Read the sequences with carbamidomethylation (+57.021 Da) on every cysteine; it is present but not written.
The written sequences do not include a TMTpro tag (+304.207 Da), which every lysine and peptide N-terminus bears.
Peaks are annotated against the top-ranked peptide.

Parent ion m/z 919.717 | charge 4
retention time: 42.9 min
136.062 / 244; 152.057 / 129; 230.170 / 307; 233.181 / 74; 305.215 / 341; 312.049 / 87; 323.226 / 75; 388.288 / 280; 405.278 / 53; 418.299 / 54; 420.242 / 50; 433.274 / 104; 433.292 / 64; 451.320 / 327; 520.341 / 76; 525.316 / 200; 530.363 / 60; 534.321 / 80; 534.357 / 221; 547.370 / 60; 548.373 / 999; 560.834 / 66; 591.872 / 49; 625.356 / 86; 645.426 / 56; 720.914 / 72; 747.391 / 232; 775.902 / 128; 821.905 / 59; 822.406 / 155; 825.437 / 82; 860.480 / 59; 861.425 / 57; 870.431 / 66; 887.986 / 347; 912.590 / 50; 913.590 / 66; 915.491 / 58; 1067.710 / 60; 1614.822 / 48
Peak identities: 451.320 = y1, 548.373 = y2, 1067.710 = y4, 534.357 = y4(2+), 591.872 = y5(2+), 720.914 = y7(2+), 433.274 = b1, 433.292 = b2(2+), 530.363 = y2-H2O, 525.316 = b4-H3PO4(2+), 560.834 = b5-H3PO4(2+), 625.356 = b6-H3PO4(2+), 747.391 = b8-H3PO4(2+), 775.902 = b9-H3PO4(2+), 825.437 = b10-H3PO4(2+), 405.278 = a1, 520.341 = SK internal, 305.215 = tag ion
Peptide call: QKS(ph)DAEEDGVTGSQDEEDSKPK (prob. 99%)
Chemical formula: C126[13C]28H252N31[15N]8O60P | Monoisotopic mass: 3674.8307 Da | Bond coverage: 7 of 21 | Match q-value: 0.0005 | Source protein: Calnexin (Canx, P35564) | Location: 551-572 | Protein's organism: Mus musculus | Observed mass: 3674.839 Da

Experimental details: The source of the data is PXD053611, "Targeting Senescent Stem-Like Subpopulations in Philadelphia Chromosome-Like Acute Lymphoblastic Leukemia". The sample derives from Mus musculus. Experimental condition: run type: fraction series; material: leukemia cells from xenograft; health: CRLF2-rearranged Ph-like B-cell acute lymphoblastic leukemia; treatment: ruxolitinib in vivo; extract: TiO2 phosphopeptide enrichment; mixed channels: ruxolitinib 0, 3, 7, 28, 56 days in two xenograft models; fraction: 8. Protease: trypsin. Tandem mass spectra were obtained on Q Exactive HF by means of HCD fragmentation.